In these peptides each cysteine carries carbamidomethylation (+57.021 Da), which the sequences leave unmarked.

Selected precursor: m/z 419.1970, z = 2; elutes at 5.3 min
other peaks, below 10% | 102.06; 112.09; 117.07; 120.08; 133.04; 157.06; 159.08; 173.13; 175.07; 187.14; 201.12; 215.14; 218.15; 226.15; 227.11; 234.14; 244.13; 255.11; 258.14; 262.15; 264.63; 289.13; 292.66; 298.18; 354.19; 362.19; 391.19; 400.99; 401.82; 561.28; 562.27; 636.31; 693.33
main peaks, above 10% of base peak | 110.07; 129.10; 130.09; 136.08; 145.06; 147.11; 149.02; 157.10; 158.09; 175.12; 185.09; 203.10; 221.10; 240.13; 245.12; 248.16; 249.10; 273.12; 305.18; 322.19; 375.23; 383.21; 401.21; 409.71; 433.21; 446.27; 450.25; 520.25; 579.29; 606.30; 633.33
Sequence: SGSCSAIR
ID confidence: 99%
Not ruled out: -
Modifications: only the fixed ones
Elemental formula: C31H56N12O13S
Precursor error: -1.9 ppm
Intensity explained: 18%
Backbone bonds with an ion: 4 of 7
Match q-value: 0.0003
From protein: Ribosomal L1 domain-containing protein 1 (RSL1D1, O76021)
Measured neutral mass: 836.379 Da
Residues whose order the peaks leave open: S1-G2, S5-I7
Matched peaks: 112.09 (immonium R-NH3), 117.07 (a2), 133.04 (immonium C(cam)), 145.06 (b2), 158.09 (y1-NH3), 175.12 (y1), 446.27 (y4), 606.30 (y5), 693.33 (y6)

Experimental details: The sample under study is from Homo sapiens. Proteolysis was carried out with trypsin. The spectra come from Q Exactive HF, and fragmentation was by HCD.